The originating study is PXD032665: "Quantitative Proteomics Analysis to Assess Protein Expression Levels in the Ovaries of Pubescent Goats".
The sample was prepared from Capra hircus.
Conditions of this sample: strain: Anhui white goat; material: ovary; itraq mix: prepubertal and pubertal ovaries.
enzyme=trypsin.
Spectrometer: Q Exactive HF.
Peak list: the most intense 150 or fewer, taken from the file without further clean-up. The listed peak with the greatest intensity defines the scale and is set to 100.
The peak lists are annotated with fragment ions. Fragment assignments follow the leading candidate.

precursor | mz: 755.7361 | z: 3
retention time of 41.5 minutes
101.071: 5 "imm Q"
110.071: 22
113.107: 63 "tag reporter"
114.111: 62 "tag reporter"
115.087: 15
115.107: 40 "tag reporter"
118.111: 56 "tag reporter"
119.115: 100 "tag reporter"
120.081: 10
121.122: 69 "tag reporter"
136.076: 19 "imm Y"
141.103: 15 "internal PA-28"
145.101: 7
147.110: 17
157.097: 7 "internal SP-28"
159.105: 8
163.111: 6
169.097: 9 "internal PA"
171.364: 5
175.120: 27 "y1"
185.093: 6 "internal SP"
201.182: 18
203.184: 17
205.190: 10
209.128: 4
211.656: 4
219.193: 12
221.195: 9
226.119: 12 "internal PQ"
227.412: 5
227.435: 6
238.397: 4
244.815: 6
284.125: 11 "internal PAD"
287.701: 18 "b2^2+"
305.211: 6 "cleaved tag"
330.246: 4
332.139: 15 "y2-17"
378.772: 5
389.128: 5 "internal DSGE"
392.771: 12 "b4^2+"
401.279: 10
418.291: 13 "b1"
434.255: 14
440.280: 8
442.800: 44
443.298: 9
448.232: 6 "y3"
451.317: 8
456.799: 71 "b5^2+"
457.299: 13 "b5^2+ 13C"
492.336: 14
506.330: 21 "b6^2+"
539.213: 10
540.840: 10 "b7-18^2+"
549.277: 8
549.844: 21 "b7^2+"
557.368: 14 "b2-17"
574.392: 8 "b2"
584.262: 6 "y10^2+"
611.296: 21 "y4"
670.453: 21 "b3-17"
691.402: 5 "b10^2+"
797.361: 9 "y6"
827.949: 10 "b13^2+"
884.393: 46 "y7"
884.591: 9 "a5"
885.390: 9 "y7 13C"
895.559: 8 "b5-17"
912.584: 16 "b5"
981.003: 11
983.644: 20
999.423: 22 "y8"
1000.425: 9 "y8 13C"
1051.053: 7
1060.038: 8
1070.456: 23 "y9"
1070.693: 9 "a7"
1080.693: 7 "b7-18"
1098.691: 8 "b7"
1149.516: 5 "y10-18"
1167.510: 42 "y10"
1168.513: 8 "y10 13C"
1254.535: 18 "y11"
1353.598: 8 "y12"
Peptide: (itraq8)-LRLPQVSPADSGEYVC(pam)R (confidence 75%); or other (confidence 25%)
Neutral mass: 2264.186 Da